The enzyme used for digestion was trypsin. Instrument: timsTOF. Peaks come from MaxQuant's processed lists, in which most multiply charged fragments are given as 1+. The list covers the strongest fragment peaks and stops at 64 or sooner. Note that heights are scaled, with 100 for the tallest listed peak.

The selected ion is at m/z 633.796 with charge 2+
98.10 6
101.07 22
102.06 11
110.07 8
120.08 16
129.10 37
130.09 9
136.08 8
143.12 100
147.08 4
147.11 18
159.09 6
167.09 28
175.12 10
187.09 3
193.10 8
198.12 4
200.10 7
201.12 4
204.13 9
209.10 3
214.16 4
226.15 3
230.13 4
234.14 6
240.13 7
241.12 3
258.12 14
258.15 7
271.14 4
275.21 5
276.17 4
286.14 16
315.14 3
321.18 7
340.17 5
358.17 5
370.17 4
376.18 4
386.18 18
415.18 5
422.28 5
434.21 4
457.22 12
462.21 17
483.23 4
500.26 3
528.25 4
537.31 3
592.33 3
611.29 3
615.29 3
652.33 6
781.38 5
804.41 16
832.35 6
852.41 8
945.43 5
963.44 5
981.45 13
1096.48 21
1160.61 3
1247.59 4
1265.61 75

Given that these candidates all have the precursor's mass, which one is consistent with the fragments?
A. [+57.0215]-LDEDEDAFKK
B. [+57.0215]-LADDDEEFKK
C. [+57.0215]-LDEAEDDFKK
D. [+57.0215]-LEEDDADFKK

C, sequence [+57.0215]-LDEAEDDFKK.

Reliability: probable
Fragment assignments: 147.11 (y1) | 275.21 (y2) | 422.28 (y3) | 537.31 (y4) | 652.33 (y5) | 781.38 (y6) | 852.41 (y7) | 981.45 (y8) | 1096.48 (y9) | 286.14 (b2) | 415.18 (b3) | 129.10 (y1-H2O) | 130.09 (y1-NH3) | 963.44 (y8-H2O) | 143.12 (a1) | 258.15 (a2) | 102.06 (imm(E)) | 120.08 (imm(F))